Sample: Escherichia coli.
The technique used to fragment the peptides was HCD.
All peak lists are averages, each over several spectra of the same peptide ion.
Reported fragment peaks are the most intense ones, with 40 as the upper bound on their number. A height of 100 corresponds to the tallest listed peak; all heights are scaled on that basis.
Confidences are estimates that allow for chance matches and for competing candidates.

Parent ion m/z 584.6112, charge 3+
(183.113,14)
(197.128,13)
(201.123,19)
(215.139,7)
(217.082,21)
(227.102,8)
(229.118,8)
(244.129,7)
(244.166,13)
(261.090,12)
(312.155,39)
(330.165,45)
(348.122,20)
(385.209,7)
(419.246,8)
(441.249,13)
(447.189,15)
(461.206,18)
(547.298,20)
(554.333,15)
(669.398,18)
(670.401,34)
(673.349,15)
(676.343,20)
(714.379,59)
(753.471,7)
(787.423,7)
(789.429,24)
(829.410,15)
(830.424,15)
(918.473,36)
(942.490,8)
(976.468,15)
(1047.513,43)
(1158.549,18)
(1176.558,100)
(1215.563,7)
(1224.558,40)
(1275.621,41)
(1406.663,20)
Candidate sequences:
- LSEM(ox)VEEELEQMIR - near certain, 99%
PTMs: oxidation on M4; Calculated monoisotopic mass: 1750.8117 Da; Matched intensity: 53%; Bond coverage: 10 of 13; Organism: Escherichia coli
Peaks accounted for:
183.113 b2-18
201.123 b2
217.082 int. SE
229.118 int. VE
312.155 b3-18
330.165 b3
419.246 y3
547.298 y4
676.343 y5
789.429 y6
918.473 y7
1047.513 y8
1158.549 y9-18
1176.558 y9
1275.621 y10